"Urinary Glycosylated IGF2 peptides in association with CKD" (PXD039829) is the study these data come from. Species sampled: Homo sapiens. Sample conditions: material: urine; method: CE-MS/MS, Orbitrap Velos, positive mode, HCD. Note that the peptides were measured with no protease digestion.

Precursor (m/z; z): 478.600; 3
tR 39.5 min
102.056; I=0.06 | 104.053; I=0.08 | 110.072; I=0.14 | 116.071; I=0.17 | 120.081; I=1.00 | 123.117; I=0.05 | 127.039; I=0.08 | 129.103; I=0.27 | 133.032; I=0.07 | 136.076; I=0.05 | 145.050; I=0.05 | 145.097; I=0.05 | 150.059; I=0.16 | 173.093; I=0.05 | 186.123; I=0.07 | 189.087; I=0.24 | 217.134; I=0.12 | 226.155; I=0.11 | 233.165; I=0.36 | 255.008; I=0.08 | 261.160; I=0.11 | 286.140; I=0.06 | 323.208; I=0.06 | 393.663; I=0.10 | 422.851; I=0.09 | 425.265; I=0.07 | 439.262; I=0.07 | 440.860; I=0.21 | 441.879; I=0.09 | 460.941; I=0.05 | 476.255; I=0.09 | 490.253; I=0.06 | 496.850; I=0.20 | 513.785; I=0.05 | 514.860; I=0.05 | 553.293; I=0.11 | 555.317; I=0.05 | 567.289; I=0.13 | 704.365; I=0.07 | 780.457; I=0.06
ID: FLFPPKPKDTLM (confidence 90%)
Formula: C70H108N14O16S
Monoisotopic mass: 1432.7788 Da
Peak labels: 150.059 y1, 704.365 y6, 513.785 y9++, 261.160 b2, 233.165 a2, 323.208 internal PPK, 555.317 internal PKDTL, 104.053 imm M, 120.081 imm F